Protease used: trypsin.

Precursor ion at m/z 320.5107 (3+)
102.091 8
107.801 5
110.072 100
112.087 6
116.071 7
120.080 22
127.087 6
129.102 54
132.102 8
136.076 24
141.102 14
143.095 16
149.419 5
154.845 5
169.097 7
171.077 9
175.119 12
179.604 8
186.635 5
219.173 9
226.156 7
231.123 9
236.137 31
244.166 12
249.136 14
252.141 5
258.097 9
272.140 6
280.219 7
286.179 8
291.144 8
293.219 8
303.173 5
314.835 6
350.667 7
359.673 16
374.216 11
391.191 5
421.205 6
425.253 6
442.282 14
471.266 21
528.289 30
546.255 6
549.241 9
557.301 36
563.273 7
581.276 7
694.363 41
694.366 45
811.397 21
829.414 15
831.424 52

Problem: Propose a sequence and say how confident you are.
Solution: KHHDRPGL - 0.99

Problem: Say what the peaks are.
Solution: 110.072 -> imm H, 112.087 -> imm R-NH3, 132.102 -> y1, 249.136 -> b2-NH3, 286.179 -> y3, 314.835 -> p-NH3^3, 425.253 -> y4-NH3, 442.282 -> y4, 546.255 -> HHDR internal, 557.301 -> y5, 694.363 -> y6, 811.397 -> b7-NH3, 831.424 -> y7

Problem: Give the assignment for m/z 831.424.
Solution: The peak at m/z 831.424 is the ion y7, which here means the last 7 residues (HHDRPGL), charge 1+.